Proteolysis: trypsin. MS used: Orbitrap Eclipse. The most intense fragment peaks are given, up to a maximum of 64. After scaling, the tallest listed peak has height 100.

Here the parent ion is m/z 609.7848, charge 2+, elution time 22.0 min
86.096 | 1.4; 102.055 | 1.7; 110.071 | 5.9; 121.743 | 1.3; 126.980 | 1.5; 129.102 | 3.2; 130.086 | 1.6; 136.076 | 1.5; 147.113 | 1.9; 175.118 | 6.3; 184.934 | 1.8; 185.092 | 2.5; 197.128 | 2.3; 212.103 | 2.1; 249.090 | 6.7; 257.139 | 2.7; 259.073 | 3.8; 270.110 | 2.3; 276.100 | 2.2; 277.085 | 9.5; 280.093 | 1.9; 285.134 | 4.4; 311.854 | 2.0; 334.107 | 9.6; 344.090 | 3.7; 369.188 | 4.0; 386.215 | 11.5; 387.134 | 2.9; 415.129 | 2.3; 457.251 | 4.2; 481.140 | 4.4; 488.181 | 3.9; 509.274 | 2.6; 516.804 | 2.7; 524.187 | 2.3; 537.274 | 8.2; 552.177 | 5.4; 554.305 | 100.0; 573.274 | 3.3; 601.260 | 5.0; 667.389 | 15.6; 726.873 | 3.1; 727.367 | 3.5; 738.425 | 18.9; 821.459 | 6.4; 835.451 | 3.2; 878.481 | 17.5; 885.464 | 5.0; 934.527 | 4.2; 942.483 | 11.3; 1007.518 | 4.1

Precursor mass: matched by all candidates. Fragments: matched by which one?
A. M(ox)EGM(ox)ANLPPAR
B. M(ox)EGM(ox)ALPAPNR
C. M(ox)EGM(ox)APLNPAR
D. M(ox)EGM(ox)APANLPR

Answer: B

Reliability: 99%
What each peak is:
86.096 → immonium L/I
102.055 → immonium E
175.118 → y1
212.103 → int(PN)
249.090 → a2
259.073 → b2-H2O
270.110 → b3-CH4SO
276.100 → int(GM(ox)A)
277.085 → b2
334.107 → b3
369.188 → y3-NH3
386.215 → y3
457.251 → y4
481.140 → b4
488.181 → b5-CH4SO
524.187 → a5
537.274 → y5-NH3
552.177 → b5
554.305 → y5
667.389 → y6
738.425 → y7
821.459 → y8-CH4SO
878.481 → y9-CH4SO
885.464 → y8
942.483 → y9